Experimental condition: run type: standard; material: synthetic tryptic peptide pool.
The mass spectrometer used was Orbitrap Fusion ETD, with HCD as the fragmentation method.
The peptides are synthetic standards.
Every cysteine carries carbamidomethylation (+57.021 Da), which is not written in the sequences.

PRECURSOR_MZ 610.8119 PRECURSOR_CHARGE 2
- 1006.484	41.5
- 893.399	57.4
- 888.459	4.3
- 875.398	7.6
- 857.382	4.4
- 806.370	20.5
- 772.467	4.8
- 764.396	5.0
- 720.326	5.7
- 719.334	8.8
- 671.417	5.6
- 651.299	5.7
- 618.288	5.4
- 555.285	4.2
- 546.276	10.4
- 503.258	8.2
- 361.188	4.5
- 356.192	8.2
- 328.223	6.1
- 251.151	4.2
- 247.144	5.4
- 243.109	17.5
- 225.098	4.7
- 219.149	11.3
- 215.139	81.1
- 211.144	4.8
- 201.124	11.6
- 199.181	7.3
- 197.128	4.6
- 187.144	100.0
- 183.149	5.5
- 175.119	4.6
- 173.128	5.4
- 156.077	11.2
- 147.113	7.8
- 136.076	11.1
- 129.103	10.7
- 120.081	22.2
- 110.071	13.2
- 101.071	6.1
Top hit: TLISSTDFLSH
Confidence in the match: confident, 99%
Elemental formula: C54H85N13O19; Bonds covered: 9 of 10; Measured neutral mass: 1219.609 Da
Peaks accounted for:
110.071 → imm. H
120.081 → imm. F
156.077 → y1
173.128 → internal IS-CO
187.144 → a2
197.128 → b2-H2O
201.124 → internal IS
215.139 → b2
225.098 → y2-H2O
243.109 → y2
328.223 → b3
356.192 → y3
503.258 → y4
618.288 → y5
719.334 → y6
720.326 → y6 iso1
806.370 → y7
893.399 → y8
1006.484 → y9